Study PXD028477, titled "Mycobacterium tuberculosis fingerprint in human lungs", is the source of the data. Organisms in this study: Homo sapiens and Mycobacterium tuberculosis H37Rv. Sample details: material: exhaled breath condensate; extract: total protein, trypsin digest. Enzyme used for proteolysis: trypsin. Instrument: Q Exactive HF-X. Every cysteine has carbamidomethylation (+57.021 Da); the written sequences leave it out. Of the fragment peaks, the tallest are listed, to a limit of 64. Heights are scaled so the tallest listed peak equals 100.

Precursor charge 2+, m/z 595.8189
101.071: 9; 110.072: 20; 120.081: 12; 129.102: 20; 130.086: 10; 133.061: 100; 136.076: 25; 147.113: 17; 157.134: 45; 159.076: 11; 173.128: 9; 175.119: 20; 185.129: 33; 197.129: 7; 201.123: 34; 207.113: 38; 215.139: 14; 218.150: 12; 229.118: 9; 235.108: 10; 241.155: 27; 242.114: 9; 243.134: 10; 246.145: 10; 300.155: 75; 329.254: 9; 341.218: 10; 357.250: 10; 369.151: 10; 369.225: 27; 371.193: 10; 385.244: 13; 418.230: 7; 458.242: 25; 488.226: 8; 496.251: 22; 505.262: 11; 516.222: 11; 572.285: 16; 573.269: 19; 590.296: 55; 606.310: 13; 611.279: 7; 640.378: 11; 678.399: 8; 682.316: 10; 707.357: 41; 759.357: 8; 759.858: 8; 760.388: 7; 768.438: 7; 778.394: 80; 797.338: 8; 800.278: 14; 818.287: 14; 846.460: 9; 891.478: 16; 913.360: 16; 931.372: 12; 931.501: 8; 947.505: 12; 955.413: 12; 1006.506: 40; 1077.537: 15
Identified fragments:
ion	m/z
y1-18	129.102
y1-17	130.086
y1	147.113
a2	157.134
b2	185.129
y2-17	201.123
y2	218.150
b3	300.155
int. ADIA	371.193
y4	418.230
y5	505.262
y6	606.310
y7	707.357
y8-18	760.388
y8	778.394
y9	891.478
y10	1006.506
y11	1077.537
Rank 1: LADIATTSAEAK
Estimated confidence: 0.99
Elemental formula: C50H87N13O20 | Error: +3.5 ppm | Bonds covered: 10 of 11 | From protein: Aldehyde dehydrogenase (Rv0147, P96824) | Species: Mycobacterium tuberculosis | Neutral mass: 1189.623 Da | Stretches of unproven order: A9-E10